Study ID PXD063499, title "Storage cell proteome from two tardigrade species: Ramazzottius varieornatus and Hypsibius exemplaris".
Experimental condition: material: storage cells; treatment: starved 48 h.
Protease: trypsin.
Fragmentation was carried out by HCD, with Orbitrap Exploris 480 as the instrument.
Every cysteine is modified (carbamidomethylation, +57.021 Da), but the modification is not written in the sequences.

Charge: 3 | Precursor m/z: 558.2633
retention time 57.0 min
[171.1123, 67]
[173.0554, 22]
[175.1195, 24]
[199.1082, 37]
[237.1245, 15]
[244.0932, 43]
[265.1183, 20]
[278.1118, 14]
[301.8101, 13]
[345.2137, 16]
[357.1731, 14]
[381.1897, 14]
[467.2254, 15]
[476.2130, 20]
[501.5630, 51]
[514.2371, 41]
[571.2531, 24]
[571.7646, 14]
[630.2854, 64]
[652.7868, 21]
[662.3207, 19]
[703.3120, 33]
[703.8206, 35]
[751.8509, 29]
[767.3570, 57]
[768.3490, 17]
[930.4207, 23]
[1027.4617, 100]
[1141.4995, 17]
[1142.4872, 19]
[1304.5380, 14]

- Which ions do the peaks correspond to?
  175.1195 is y1 +R, 467.2254 is y3 +YE, 630.2854 is y4 +Y, 767.3570 is y5 +H, 930.4207 is y6 +Y, 1027.4617 is y7 +P, 514.2371 is y7^2, 1141.4995 is y8 +N, 571.2531 is y8^2, 652.7868 is y9^2 +Y, 703.3120 is y10^2 +T, 751.8509 is y11^2 +P, 501.5630 is y11^3, 171.1123 is b2 +VA, 199.1082 is internal-PT, 237.1245 is internal-TY-28, 265.1183 is internal-TY, 278.1118 is internal-YN, 476.2130 is internal-PTYN

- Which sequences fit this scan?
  {"VAPTYNPYHYYER": 0.99}